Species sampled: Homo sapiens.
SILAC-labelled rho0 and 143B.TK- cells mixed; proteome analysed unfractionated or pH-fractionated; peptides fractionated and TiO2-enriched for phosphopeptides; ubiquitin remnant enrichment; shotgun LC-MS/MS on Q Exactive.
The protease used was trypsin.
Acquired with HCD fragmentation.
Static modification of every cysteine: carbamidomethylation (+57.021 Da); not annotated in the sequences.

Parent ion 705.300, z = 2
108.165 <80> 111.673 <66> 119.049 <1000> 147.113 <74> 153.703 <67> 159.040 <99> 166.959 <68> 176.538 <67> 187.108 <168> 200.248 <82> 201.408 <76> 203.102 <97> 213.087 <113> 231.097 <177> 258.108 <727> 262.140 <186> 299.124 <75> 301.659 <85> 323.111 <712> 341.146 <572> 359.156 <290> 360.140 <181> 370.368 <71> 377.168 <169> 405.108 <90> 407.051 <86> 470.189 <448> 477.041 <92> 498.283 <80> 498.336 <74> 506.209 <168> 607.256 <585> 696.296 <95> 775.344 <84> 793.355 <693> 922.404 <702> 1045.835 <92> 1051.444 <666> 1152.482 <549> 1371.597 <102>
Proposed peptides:
  [Carbamyl]-DVTEESVTEDDK (confidence 0.99)
Theoretical neutral mass: 1408.5842 Da
Intensity explained: 69%
Source protein: Overexpressed in colon carcinoma 1 protein (OCC1, Q8TAD7)
Taxon: Homo sapiens
Neutral mass: 1408.585 Da
Interpreted peaks: 147.113: y1; 159.040: b1; 187.108: int. SV; 203.102: int. TE-28; 213.087: int. TE-18; 231.097: int. TE; 258.108: b2; 262.140: y2; 341.146: b3-18; 359.156: b3; 360.140: y3-17; 377.168: y3; 470.189: b4-18; 506.209: y4; 607.256: y5; 696.296: parent-18^2+; 775.344: y7-18; 793.355: y7; 922.404: y8; 1051.444: y9; 1152.482: y10